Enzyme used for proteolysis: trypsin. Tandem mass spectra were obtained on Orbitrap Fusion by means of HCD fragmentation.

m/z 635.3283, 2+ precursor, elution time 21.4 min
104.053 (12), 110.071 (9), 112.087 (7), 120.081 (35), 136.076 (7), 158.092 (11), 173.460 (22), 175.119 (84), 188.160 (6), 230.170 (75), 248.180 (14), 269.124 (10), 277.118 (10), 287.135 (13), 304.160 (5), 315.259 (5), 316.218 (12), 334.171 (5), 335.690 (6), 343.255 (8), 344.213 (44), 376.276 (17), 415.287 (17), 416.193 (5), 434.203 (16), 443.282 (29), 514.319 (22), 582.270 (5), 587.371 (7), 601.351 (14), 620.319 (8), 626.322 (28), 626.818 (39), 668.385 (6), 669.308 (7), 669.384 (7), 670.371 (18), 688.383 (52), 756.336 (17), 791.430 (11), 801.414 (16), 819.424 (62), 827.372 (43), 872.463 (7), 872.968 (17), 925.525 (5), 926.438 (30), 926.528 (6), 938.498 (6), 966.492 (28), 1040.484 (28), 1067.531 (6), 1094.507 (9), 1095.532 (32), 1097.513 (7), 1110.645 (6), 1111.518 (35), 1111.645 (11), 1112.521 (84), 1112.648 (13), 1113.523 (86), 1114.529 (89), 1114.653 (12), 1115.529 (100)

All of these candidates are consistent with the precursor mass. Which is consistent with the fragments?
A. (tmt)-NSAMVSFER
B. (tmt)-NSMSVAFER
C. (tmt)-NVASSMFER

It is C, (tmt)-NVASSMFER.

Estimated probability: 0.99
Peak annotations:
imm. M: 104.053
imm. R-NH3: 112.087
imm. F: 120.081
y1-NH3: 158.092
y1: 175.119
tag ion: 230.170
internal FE: 277.118
y2-NH3: 287.135
y2: 304.160
a1: 316.218
b1: 344.213
a2: 415.287
y3-NH3: 434.203
b2: 443.282
b3: 514.319
y4: 582.270
b4: 601.351
precursor-H2O^2: 626.322
precursor-NH3^2: 626.818
y5: 669.308
b5-H2O: 670.371
b5: 688.383
y6: 756.336
a6: 791.430
b6-H2O: 801.414
b6: 819.424
y7: 827.372
y8: 926.438
a7: 938.498
b7: 966.492
b8: 1095.532